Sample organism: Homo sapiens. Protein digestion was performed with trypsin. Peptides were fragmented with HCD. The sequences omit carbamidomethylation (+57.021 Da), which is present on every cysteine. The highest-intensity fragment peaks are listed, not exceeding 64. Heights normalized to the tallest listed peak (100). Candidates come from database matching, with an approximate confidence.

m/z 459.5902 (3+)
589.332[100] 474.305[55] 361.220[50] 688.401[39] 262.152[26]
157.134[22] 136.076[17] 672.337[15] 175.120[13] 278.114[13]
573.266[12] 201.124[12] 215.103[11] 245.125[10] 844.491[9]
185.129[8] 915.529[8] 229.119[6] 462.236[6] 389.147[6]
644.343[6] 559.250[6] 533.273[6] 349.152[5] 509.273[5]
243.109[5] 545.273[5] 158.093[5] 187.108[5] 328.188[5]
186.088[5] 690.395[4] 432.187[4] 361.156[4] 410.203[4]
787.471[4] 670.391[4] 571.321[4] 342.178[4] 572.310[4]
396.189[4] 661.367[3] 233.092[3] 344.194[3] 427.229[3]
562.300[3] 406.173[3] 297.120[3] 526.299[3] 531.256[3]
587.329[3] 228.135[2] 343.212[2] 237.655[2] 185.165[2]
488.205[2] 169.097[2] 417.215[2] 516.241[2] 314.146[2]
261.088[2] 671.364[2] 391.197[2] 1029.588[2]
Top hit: ALYNAGVVDLVSR (99%)
Mods: none | Monoisotopic mass: 1375.7460 Da | Precursor mass error: +2.0 ppm | Matched intensity: 85% | Protein match: E3 ubiquitin-protein ligase MYLIP (MYLIP, Q8WY64) | Location: 329-341 | Species: Homo sapiens | Order not fixed by the main ion series: A1-L2, Y3-N4
Ions assigned: immonium Y 136.076, a2 157.134, y1-NH3 158.093, int VS-H2O 169.097, y1 175.120, b2 185.129, int NA 186.088, int VS 187.108, int DL-CO 201.124, int VD 215.103, int AGV 228.135, int DL 229.119, y4++ 237.655, int NAG 243.109, y2-NH3 245.125, y2 262.152, int YN 278.114, int VDL 328.188, int NAGV 342.178, y3-H2O 343.212, y3-NH3 344.194, int YNA 349.152, y3 361.220, int LYN 391.197, int YNAG 406.173, b4 462.236, y4 474.305, b5 533.273, y5-H2O 571.321, y5-NH3 572.310, b6-NH3 573.266, y5 589.332, y6-H2O 670.391, b7-NH3 672.337, y6 688.401, y7 787.471, y8 844.491, y9 915.529